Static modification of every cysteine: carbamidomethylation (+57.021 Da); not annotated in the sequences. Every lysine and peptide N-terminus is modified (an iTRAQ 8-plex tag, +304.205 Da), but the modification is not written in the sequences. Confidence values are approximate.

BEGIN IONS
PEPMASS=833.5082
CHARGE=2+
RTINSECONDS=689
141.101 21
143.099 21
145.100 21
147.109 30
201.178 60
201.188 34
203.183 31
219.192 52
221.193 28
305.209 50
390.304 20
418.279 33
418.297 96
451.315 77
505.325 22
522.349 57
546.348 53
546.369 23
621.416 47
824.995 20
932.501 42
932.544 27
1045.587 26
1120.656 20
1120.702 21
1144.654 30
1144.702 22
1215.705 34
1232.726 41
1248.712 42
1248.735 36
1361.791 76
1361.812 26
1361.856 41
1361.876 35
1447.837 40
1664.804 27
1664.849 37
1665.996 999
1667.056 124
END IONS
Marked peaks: 1665.996 p; 418.297 b1; 451.315 y1; 522.349 y2; 546.348 b2; 305.209 whole tag; 621.416 y3; 932.501 b6; 1248.712 y9; 1215.705 b9; 1144.654 b8; 1045.587 b7; 505.325 y2-NH3; 390.304 a1; 824.995 p-NH3²⁺; 1120.656 y8
Sequence: IQGSQNIVAK (prob. 99%)
PTMs: only the fixed ones; Molecular formula: C59[13C]14H128N20[15N]2O21; Calculated monoisotopic mass: 1665.0035 Da; Precursor mass error: -1.0 ppm; Explained intensity: 64%; Backbone bonds with an ion: 6 of 9; Protein: histidine kinase (Ahy_A03g010155, A0A445DLE0); Location: 1294-1303; Observed mass: 1665.002 Da

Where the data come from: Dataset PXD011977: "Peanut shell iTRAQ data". Material from Arachis hypogaea was analysed. The sample: run type: fraction series; material: shell; extract: high-pH reversed-phase peptide fraction; itraq channels: mixed treatment conditions. Proteins were subjected to digestion with trypsin. Source instrument: TripleTOF 5600.